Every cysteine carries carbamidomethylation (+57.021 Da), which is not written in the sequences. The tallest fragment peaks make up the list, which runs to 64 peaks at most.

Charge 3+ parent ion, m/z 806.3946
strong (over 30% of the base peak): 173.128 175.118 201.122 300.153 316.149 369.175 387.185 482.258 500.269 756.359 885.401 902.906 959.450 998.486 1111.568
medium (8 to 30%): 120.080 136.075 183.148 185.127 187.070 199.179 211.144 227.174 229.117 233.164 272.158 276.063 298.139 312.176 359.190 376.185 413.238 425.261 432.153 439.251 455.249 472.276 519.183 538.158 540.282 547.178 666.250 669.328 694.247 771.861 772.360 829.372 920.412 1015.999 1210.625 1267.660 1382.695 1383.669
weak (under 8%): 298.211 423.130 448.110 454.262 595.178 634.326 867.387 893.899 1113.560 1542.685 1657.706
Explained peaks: 175.118 y1, 312.176 y2, 425.261 y3, 540.282 y4, 669.328 y5, 756.359 y6, 885.401 y7, 998.486 y8, 1111.568 y9, 1267.660 y11, 1382.695 y12, 771.861 y13++, 829.372 y14++, 902.906 y15++, 959.450 y16++, 1015.999 y17++, 201.122 b2, 316.149 b3, 387.185 b4, 500.269 b5, 867.387 y7-H2O, 893.899 y15-H2O++, 298.139 b3-H2O, 369.175 b4-H2O, 482.258 b5-H2O, 173.128 a2, 359.190 a4, 472.276 a5, 185.127 int. AL, 187.070 int. DA, 199.179 int. LI-CO, 227.174 int. LI, 229.117 int. LD, 276.063 int. DC, 298.211 int. ALI, 300.153 int. LDA, 376.185 int. IFD, 413.238 int. LDAL, 423.130 int. FDC, 432.153 int. CDGV, 448.110 int. DCDG, 538.158 int. FDCD, 120.080 immonium F, 772.360 y13++ M+1
Candidate sequences:
#1 SLDALIFDCDGVILESEDLHR: secure
PTMs: only the fixed ones; Calculated mass: 2416.1580 Da; Precursor error: +1.6 ppm; Intensity explained: 86%; Measured neutral mass: 2416.162 Da; Termini: one end was not made by the enzyme; Residues whose order the peaks leave open: S1-L2, G11-V12

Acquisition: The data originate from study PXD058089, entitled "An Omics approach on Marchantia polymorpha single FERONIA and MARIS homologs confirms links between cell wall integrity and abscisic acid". Sample from Marchantia polymorpha. Recorded for this sample: run type: fraction series; material: thallus with rhizoids; pooled conditions: Tak-1, Tak-2, Mpfer-1, Mpmri-1; extract: strong cation exchange fractionation; fraction: SCX fraction 7. The protein sample was treated with trypsin for digestion. Acquisition details: instrument Q Exactive Plus, fragmentation HCD.